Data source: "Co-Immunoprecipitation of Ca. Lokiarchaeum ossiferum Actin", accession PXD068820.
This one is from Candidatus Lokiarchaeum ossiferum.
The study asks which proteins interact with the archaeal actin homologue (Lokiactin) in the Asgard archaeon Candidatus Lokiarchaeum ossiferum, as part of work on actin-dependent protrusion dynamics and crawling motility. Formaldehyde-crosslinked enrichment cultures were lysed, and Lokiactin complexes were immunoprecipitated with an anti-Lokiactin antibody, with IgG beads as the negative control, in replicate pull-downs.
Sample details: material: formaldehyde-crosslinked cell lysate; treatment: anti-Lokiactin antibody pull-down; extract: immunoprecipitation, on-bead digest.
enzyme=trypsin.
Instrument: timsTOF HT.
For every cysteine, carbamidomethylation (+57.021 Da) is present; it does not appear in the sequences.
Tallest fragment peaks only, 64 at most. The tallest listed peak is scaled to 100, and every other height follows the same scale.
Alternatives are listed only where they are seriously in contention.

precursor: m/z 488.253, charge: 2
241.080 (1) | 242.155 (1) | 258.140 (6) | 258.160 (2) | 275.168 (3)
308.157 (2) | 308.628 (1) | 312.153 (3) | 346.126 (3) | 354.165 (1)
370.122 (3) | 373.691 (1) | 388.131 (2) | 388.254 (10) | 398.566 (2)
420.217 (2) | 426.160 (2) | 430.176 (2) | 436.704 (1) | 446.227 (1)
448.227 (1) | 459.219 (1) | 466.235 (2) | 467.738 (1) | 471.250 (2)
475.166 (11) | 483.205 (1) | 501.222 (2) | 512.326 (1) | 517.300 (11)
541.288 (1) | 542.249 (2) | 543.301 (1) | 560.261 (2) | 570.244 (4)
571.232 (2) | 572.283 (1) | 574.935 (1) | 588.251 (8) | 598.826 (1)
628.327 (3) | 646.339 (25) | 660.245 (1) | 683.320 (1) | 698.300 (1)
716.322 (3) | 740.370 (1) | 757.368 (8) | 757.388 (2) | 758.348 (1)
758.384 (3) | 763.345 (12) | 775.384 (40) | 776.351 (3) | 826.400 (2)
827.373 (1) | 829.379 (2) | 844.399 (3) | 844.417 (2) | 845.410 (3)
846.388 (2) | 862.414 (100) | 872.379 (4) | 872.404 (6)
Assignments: y2-NH3 = 258.14, y2 = 275.17, b3-H2O = 312.15, int. SEE = 346.13, y3 = 388.25, int. SEEE = 475.17, int. EEEI = 501.22, y4 = 517.30, b5-H2O = 570.24, b5 = 588.25, y5-H2O = 628.33, y5 = 646.34, b6-H2O = 683.32, y6-H2O = 757.37, y6-NH3 = 758.35, y6 = 775.38, b7 = 829.38, y7-H2O = 844.40, y7 = 862.41
Best match: LSEEEIQK (very high, 99%)
Chemical formula: C41H70N10O17 | Calculated monoisotopic mass: 974.4920 Da | Share of listed intensity explained: 72% | Protein: Chaperone protein DnaK (dnaK, A0ABY6HR90) | Position in protein: 493-500 | Organism: Candidatus Lokiarchaeum | Stretches of unproven order: none